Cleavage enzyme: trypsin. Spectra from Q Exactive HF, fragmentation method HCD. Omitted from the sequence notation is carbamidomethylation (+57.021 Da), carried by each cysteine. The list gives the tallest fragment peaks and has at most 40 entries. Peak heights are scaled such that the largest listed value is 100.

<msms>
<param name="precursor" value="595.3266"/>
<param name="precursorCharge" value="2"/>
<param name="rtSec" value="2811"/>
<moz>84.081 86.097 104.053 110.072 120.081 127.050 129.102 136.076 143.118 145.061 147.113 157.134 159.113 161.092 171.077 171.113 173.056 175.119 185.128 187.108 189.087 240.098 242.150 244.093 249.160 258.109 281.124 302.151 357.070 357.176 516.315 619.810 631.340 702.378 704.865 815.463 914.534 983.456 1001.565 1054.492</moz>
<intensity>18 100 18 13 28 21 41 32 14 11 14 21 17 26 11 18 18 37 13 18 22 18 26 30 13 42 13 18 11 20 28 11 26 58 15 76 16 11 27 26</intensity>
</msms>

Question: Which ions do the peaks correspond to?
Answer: 86.097 -> immonium L/I, 157.134 -> int LA-CO, 159.113 -> int SV-CO, 161.092 -> a2, 171.077 -> b2-H2O, 175.119 -> y1, 185.128 -> int LA, 187.108 -> int SV, 189.087 -> b2, 258.109 -> b3-H2O, 357.176 -> b4-H2O, 516.315 -> y4, 631.340 -> y5, 702.378 -> y6, 815.463 -> y7, 914.534 -> y8, 1001.565 -> y9

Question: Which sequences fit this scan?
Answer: TSSVLADLLDR [very strong]

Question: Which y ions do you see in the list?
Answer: y1, y4, y5, y6, y7, y8 and y9.